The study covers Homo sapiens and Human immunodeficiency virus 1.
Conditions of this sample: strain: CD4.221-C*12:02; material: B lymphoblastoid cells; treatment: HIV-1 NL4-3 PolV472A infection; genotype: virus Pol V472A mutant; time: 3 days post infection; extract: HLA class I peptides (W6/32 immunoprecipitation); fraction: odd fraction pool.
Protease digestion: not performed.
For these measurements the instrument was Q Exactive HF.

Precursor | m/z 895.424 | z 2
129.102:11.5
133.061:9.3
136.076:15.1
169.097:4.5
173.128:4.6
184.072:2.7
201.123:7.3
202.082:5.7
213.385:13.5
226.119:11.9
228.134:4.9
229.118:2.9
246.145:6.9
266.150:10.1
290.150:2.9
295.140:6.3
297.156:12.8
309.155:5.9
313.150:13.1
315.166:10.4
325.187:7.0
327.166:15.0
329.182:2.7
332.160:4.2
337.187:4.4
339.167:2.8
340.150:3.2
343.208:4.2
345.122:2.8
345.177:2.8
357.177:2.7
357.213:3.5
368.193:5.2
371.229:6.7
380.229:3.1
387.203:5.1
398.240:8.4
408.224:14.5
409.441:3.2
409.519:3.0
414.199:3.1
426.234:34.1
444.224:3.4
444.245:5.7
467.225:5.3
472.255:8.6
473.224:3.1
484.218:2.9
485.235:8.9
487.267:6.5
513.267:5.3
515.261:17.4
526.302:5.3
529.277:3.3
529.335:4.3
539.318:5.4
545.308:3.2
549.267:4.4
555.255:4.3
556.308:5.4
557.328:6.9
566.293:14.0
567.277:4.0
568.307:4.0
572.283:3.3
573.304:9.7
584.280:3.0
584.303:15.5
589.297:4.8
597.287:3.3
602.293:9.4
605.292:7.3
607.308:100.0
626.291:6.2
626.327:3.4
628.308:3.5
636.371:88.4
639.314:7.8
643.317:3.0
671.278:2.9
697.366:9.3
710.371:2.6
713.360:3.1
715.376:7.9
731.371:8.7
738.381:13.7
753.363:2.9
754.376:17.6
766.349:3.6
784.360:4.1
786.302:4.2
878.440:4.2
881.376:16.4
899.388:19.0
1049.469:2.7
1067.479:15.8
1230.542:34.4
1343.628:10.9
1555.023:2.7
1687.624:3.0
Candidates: {"DPEGYHSLPAYLNSLN": "very likely, 90%"}
Mods: none | Molecular formula: C80H116N20O27 | Explained intensity: 17% | Organism: Homo sapiens | Observed mass: 1788.833 Da
Annotated peaks: [(133.061, "y_1"), (136.076, "imm. Y"), (228.134, "y_2-H2O"), (229.118, "y_2-NH3"), (246.145, "y_2"), (315.166, "y_3-H2O"), (786.302, "b_7"), (881.376, "b_8-H2O"), (899.388, "b_8"), (1049.469, "b_10-H2O"), (1067.479, "b_10"), (1230.542, "b_11"), (1343.628, "b_12")]